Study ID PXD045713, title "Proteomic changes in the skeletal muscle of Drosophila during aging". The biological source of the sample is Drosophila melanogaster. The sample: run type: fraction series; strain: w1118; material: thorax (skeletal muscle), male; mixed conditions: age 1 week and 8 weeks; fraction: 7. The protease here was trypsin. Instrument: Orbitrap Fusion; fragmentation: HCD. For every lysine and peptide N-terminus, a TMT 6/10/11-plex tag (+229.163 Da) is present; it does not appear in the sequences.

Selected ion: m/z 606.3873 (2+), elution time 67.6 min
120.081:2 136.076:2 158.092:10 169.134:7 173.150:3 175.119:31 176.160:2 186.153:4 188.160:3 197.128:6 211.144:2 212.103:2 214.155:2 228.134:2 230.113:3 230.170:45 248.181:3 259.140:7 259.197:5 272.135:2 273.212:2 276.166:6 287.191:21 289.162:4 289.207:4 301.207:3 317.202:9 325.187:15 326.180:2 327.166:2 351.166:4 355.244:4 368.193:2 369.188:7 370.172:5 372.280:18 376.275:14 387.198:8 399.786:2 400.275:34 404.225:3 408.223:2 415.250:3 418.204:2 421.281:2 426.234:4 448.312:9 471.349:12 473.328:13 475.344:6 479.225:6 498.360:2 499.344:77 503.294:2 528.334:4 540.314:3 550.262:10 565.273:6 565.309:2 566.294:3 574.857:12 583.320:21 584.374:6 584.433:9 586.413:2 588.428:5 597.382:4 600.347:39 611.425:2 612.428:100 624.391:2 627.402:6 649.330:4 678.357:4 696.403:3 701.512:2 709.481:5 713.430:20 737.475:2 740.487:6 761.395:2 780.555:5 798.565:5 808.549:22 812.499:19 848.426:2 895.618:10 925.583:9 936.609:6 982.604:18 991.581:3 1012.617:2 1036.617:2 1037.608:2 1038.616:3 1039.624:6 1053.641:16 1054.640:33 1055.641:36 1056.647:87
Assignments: 175.119 y1 +R, 276.166 y2 +T, 404.225 y3 +Q, 503.294 y4 +V, 600.347 y5 +P, 713.430 y6 +I, 812.499 y7 +V, 925.583 y8 +L, 287.191 b1 +G, 400.275 b2 +L, 499.344 b3 +V, 612.428 b4 +I, 709.481 b5 +P, 808.549 b6 +V, 936.609 b7 +Q, 158.092 y1-NH3, 259.140 y2-NH3, 387.198 y3-NH3, 583.320 y5-NH3, 696.403 y6-NH3, 259.197 a1, 372.280 a2, 471.349 a3, 584.433 a4, 780.555 a6, 597.382 parent-H2O++, 169.134 int(PV-CO), 197.128 int(PV), 211.144 int(IP), 212.103 int(QT-H2O), 228.134 int(VQ), 230.113 int(QT), 325.187 int(PVQ), 426.234 int(PVQT), 230.170 cleaved tag
Ranking:
- GLVIPVQTR (0.99)
Modifications: only the fixed ones; Chemical formula: C52[13C]4H99N14[15N]O14; Precursor error: +0.0 ppm; Matched intensity: 57%; Bond coverage: 8 of 8; Precursor neutral mass: 1210.760 Da; Order not shown by the fragments: none